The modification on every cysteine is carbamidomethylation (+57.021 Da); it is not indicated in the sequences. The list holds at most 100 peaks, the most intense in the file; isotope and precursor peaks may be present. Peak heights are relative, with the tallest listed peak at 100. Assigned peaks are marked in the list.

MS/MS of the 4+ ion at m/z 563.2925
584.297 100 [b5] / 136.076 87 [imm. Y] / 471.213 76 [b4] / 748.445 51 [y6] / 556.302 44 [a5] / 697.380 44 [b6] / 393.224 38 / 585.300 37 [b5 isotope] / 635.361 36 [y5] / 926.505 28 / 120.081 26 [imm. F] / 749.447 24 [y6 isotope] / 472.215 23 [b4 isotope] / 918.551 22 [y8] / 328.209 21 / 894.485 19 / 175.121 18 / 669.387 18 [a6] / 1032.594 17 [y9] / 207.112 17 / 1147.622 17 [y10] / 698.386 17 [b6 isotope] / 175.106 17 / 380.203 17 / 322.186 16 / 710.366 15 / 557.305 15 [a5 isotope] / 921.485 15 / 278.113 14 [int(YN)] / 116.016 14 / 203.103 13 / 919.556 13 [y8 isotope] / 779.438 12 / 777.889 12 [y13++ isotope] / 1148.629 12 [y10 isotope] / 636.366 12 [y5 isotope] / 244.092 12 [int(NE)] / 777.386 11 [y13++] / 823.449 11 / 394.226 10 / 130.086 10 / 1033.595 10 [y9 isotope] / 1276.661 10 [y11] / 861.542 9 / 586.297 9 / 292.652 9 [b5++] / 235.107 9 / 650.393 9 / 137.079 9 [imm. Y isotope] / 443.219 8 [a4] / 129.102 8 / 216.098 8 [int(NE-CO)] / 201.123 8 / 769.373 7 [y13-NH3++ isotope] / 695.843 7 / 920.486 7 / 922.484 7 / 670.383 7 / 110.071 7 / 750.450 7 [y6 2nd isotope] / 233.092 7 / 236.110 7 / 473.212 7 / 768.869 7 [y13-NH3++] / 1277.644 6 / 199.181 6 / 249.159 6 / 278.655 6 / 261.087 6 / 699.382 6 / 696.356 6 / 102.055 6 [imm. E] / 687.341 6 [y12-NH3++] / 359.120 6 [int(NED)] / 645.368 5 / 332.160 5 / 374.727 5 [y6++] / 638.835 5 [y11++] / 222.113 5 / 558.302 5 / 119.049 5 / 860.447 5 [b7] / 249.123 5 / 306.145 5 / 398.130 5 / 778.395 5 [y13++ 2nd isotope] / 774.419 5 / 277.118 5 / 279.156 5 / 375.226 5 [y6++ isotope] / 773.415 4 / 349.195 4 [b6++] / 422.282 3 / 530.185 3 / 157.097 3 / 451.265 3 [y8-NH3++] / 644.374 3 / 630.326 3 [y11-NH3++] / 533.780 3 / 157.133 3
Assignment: RGPCIIYNEDNGIIKAFRN (very high)
PTMs: only the fixed ones | Chemical formula: C98H156N30O29S | Mass error: +1.5 ppm | Matched intensity: 63% | Bond coverage: 10 of 18 | From protein: Large ribosomal subunit protein uL4 (RPL4, P36578) | Residues: 205-223 | Taxon: Homo sapiens | Stretches of unproven order: R1-C4, G12-I13, K15-N19

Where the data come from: This sample is of Homo sapiens origin. Spectra were acquired by HCD fragmentation.